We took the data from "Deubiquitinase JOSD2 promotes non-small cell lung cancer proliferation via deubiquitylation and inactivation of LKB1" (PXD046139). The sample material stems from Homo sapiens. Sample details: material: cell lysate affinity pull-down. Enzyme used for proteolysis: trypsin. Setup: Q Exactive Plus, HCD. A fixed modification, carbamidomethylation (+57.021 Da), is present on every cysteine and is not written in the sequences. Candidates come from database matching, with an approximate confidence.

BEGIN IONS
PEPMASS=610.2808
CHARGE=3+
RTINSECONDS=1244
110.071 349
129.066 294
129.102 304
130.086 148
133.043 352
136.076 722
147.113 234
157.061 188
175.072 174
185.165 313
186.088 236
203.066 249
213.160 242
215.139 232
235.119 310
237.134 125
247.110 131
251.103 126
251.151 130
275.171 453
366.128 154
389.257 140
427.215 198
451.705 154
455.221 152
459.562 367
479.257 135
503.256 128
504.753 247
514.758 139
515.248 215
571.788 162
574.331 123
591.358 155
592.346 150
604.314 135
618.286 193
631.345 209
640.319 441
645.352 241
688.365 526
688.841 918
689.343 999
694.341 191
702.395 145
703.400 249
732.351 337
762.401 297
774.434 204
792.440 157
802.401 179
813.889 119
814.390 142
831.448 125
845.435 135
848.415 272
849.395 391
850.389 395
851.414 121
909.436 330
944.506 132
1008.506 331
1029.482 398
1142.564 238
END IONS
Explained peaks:
ion	m/z
y5	645.352
y8 +SCH	1029.482
y8^2	515.248
y9 +I	1142.564
y9^2	571.788
y10^2 +H	640.319
y11^2 +P	688.841
y12^2 +S	732.351
y13^2 +Y	813.889
b2 +SD	203.066
b3 +Y	366.128
a2	175.072
Imm-H	110.071
Imm-C(cam)	133.043
Imm-Y	136.076
y11^2 iso1	689.343
y13^2 iso1	814.390
First choice: SDYSPHISCHDELLR
Reliability: 0.99
Also possible: nothing close
Modified residues: only the fixed ones; Theoretical neutral mass: 1827.8210 Da; Mass error: -0.2 ppm; Explained intensity: 38%; Backbone bonds with an ion: 7 of 14; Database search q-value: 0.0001; Protein: Zinc finger protein 318 (ZNF318, Q5VUA4); Protein positions: 234-248; Species: Homo sapiens; Precursor neutral mass: 1827.821 Da